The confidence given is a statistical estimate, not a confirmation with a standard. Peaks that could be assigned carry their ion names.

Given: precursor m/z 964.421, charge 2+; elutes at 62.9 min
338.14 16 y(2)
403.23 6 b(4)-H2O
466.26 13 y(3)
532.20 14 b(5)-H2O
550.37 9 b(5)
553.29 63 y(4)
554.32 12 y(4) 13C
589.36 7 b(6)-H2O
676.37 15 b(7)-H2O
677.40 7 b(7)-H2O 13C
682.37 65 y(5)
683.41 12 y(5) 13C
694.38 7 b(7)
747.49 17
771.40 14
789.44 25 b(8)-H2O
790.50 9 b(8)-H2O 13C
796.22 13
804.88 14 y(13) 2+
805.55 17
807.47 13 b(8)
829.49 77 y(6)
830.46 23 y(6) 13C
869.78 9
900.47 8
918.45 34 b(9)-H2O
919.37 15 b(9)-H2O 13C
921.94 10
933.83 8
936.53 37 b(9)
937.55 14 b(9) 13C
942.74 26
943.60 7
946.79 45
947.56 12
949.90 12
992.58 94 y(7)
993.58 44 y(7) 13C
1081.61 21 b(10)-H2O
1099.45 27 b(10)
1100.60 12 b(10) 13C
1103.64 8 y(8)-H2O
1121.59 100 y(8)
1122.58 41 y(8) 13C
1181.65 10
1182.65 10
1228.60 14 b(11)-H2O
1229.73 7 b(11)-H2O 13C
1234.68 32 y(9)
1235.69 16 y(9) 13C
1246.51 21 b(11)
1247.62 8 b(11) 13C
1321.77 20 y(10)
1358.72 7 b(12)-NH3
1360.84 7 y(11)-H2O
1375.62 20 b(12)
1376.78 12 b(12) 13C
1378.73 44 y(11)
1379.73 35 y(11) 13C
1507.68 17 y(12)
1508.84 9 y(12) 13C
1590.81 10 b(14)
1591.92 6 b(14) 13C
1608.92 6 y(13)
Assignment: DGFTEGSLEYFESQYR
Estimated confidence: 99%
Theoretical neutral mass: 1926.8272 Da | Matched intensity: 84% | Cleavages seen: 12 of 15 | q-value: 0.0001 | Species: Trypanosoma brucei

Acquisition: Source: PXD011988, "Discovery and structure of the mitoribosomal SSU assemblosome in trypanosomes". The origin of the sample is Trypanosoma brucei brucei TREU927. Conditions of this sample: strain: TREU927; material: affinity-purified mitoribosomal small subunit assembly intermediate. Protein cleavage by trypsin. For these measurements the instrument was LTQ Orbitrap Elite. Fragment masses are of low resolution, good to about 0.5 m/z.